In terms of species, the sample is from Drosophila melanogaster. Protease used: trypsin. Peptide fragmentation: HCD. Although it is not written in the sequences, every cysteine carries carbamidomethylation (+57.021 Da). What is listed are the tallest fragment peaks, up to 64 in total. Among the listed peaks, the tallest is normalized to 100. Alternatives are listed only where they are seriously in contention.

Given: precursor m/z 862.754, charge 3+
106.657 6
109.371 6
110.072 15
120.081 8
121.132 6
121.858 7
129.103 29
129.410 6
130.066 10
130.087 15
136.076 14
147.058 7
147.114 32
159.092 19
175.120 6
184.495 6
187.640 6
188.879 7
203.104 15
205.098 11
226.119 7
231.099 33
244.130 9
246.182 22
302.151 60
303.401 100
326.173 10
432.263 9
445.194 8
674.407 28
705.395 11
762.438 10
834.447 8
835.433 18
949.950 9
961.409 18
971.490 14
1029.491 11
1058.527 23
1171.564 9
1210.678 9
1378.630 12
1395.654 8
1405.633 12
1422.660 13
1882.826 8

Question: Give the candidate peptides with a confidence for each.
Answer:
- TEVDKDSGEPLDELSHESSVWVK 90%

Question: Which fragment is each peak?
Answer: 110.072 = imm. H, 129.103 = y1-H2O, 130.087 = y1-NH3, 147.114 = y1, 159.092 = imm. W, 203.104 = a2, 231.099 = b2, 246.182 = y2, 326.173 = internal PLD, 432.263 = y3, 445.194 = b4, 705.395 = y6, 834.447 = y7, 949.950 = y17++, 961.409 = b9, 971.490 = y8, 1058.527 = y9, 1171.564 = b11

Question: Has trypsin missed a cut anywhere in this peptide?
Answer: 1: after K5.

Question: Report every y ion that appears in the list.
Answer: y1, y2, y3, y6, y7, y8, y9 and y17.

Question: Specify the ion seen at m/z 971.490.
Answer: The signal at m/z 971.490 corresponds to y8, namely the last 8 residues (HESSVWVK), charge 1+.